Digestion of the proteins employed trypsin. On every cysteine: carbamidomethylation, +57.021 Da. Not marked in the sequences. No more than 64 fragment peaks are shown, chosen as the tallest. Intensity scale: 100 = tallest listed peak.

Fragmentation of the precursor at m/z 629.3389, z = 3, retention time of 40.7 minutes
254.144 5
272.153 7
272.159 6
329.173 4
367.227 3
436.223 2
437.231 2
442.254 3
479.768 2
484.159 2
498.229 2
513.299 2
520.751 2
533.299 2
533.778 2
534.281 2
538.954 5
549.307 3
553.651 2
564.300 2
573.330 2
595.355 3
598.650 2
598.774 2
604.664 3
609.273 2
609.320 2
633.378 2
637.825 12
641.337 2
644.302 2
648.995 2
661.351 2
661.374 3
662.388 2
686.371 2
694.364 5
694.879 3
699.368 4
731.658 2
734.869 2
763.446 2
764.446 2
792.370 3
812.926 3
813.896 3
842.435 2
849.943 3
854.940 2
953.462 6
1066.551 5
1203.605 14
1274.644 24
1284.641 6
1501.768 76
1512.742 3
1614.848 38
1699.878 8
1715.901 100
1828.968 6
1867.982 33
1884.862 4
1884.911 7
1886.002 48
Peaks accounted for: 533.299 [y4]; 953.462 [y7 +EYQ]; 1066.551 [y8 +I]; 533.778 [y8++]; 1203.605 [y9 +H]; 1274.644 [y10 +A]; 637.825 [y10++]; 694.364 [y11++ +I]; 1501.768 [y12 +N]; 1614.848 [y13 +I]; 538.954 [y13+++]; 1715.901 [y14 +T]; 1828.968 [y15 +I]; 272.159 [b3 +GIT]; 849.943 [y14-NH3++]; 1886.002 [prec]
ID: GITINIAHIEYQTEKR (99%)
PTMs: none | Elemental formula: C83H136N24O26 | Monoisotopic mass: 1885.0058 Da | Mass error: -5.8 ppm | Matched intensity: 68% | Backbone bonds with an ion: 10 of 15 | Residues the ladder does not order: E10-Q12, T13-R16